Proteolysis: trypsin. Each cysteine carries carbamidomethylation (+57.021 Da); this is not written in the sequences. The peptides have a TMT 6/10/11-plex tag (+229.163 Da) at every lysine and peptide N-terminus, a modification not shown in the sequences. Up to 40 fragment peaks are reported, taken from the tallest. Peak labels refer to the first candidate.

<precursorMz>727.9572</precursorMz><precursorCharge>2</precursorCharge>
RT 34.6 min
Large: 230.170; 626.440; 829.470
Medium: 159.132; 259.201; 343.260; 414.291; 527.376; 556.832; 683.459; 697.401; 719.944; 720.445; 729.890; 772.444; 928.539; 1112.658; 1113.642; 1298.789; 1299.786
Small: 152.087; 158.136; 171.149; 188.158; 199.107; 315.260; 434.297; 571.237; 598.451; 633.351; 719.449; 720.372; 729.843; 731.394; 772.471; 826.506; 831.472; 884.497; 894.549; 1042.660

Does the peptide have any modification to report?
None.

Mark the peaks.
772.44 → y6
829.47 → y7 +G
928.54 → y8 +V
1112.66 → y10 +AL
556.83 → y10^2
414.29 → b2 +IA
527.38 → b3 +L
626.44 → b4 +V
683.46 → b5 +G
894.55 → b7 +PN
315.26 → a1
719.45 → precursor-17^2
230.17 → tag ion

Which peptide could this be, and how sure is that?
#1 IALVGPNGAGK, 99%

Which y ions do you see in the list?
y6, y7, y8 and y10.

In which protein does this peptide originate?
ABC transporter domain-containing protein (HaLaN_10402, A0A699ZFL2, Haematococcus lacustris), residues 156 to 166.